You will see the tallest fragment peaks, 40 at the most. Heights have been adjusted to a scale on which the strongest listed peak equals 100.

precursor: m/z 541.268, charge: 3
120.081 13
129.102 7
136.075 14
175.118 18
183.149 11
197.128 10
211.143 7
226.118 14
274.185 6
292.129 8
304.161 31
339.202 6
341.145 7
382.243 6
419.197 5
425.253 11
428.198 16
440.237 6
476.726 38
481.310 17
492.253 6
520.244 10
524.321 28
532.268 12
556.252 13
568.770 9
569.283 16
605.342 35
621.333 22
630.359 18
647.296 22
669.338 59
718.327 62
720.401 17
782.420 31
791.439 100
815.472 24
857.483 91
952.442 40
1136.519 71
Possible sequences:
  FPQLPSPHADLDER, 99%
Molecular formula: C72H108N20O23
Calculated mass: 1620.7896 Da
Matched intensity: 38%
Cleavages seen: 9 of 13
Residues whose order the peaks leave open: F1-L4, L11-D12
Fragment ions:
120.08  immonium F
175.12  y1
304.16  y2
339.20  int. PQL
419.20  y7-H2O++
428.20  y7++
476.73  y8++
520.24  y9++
532.27  y4
568.77  y10++
647.30  y5
718.33  y6
952.44  y8
1136.52  y10

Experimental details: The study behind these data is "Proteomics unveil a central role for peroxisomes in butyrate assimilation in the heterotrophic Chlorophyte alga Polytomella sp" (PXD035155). Biological source: Polytomella sp. SAG 198.80. Experimental condition: strain: SAG 198.80; material: cells; medium: HBP medium with butyrate (1 gC/L); time: exponential growth phase. Digestion protease: trypsin. These spectra were measured on Q Exactive HF.